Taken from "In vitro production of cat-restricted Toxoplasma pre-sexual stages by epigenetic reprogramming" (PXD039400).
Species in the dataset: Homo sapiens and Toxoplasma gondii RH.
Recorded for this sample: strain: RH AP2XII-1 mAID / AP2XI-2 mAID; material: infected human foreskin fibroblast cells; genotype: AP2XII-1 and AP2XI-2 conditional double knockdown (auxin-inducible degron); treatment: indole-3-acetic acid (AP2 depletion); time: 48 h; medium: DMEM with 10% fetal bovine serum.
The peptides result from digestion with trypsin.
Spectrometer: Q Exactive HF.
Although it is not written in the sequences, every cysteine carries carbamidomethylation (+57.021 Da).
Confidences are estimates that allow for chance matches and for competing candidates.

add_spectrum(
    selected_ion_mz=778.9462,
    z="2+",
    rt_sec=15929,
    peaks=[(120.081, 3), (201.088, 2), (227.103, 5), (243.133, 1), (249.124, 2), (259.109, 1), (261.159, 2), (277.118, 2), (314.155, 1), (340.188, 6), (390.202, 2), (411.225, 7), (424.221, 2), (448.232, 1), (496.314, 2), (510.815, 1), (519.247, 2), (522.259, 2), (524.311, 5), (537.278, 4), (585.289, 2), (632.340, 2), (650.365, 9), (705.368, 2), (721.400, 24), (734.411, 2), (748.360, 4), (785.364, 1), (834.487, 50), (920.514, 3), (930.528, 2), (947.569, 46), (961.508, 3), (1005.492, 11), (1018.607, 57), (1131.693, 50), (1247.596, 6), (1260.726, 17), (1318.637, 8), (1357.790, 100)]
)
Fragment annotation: 1357.790 [y12+], 1018.607 [y9+], 834.487 [y7+], 1131.693 [y10+], 947.569 [y8+], 721.400 [y6+], 1260.726 [y11+], 650.365 [y5+], 411.225 [int PELA], 340.188 [int PEL], 227.103 [int PE], 524.311 [int PELAI], 537.278 [y4+], 120.081 [Imm-F], 522.259 [b5-NH3+], 249.124 [int TF], 243.133 [int EL]
Sequences that fit:
1. AQPELAILAINTFR - very high
Elemental formula: C71H117N19O20
Calculated mass: 1555.8722 Da
Precursor error: +3.6 ppm
Bonds covered: 9 of 13
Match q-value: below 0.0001
Protein match: AP complex subunit beta (BN1205_090420, B9QK09)
Location: 79-92
Organism: Toxoplasma gondii
Neutral mass: 1555.878 Da
Order not fixed by the main ion series: A1-Q2, N11-R14